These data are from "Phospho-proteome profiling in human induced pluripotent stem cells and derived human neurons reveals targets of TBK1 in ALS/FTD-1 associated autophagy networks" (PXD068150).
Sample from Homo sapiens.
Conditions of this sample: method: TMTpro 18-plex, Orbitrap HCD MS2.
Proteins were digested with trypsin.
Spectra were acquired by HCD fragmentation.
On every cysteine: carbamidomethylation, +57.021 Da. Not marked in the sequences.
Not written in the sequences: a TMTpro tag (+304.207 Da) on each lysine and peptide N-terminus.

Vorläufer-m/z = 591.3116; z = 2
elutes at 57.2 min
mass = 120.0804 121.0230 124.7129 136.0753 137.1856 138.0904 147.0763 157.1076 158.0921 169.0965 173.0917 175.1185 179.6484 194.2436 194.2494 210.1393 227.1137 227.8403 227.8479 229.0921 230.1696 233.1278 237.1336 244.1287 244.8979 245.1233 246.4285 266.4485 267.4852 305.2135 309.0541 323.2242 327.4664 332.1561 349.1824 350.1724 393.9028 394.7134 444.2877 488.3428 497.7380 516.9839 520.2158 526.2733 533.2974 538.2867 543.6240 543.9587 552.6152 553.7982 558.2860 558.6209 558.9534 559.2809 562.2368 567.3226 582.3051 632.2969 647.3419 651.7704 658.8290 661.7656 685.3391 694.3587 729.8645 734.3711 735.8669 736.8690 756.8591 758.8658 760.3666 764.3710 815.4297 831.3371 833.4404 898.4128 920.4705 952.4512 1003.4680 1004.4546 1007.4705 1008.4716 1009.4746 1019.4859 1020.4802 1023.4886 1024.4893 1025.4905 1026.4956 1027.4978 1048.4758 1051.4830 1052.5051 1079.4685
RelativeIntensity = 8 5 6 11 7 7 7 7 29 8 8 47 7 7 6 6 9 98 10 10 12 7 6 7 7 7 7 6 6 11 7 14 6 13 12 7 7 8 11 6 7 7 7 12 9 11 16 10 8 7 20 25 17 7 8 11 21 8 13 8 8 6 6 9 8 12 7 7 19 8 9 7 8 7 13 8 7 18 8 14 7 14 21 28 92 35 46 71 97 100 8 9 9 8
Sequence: NNNSVSSR (prob. 90%)
PTMs: only the fixed ones
Molecular formula: C40[13C]7H81N15[15N]2O18
Calculated mass: 1180.6121 Da
Precursor error: -2.9 ppm
Bond coverage: 6 of 7
Protein's organism: Homo sapiens
Neutral mass: 1180.609 Da
Residues the ladder does not order: N1-N2
Annotated peaks: 175.1185 -> y1; 158.0921 -> y1-NH3; 582.3051 -> prec-H2O(2+); 833.4404 -> b5; 647.3419 -> b3; 332.1561 -> y3-NH3; 349.1824 -> y3; 734.3711 -> b4; 305.2135 -> whole tag; 533.2974 -> b2; 632.2969 -> y6-NH3; 815.4297 -> b5-H2O; 920.4705 -> b6; 157.1076 -> y1-H2O; 245.1233 -> y2-NH3